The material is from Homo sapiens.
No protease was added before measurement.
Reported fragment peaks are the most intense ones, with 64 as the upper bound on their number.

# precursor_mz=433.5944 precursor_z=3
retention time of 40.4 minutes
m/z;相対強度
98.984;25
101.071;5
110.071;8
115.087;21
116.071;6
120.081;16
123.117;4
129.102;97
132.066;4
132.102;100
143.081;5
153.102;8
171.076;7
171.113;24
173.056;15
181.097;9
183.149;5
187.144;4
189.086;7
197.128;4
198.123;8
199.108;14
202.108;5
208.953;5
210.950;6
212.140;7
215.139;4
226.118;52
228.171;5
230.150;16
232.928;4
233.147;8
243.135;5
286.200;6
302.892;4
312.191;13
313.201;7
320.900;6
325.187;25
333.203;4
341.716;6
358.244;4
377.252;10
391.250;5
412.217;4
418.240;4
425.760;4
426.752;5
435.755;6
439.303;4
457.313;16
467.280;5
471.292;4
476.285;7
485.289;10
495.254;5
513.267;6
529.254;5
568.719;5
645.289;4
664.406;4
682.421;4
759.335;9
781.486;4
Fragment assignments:
* 101.071 = immonium Q
* 132.102 = y1
* 171.113 = b3-NH3++
* 212.140 = b2-H2O
* 215.139 = y2-H2O
* 230.150 = b2
* 233.147 = y2
* 312.191 = y3-H2O
* 325.187 = int(VPQ)
* 333.203 = b6-NH3++
* 341.716 = b6++
* 358.244 = b3
* 391.250 = b7++
* 412.217 = int(PQVS)
* 425.760 = b8-H2O++
* 439.303 = b4-H2O
* 457.313 = b4
* 476.285 = b9-H2O++
* 485.289 = b9++
* 513.267 = int(PQVST)
* 664.406 = b6-H2O
* 682.421 = b6
* 781.486 = b7
Suggested sequence: TKKVPQVSTPTL
Chance of being right: 0.99
Mods: none | Calculated mass: 1297.7606 Da | Error: +0.6 ppm | Explained intensity: 40% | Backbone bonds with an ion: 8 of 11 | Protein match: Albumin (ALB, P02768) | Observed mass: 1297.761 Da | Order not shown by the fragments: T1-K2, P5-Q6, S8-T9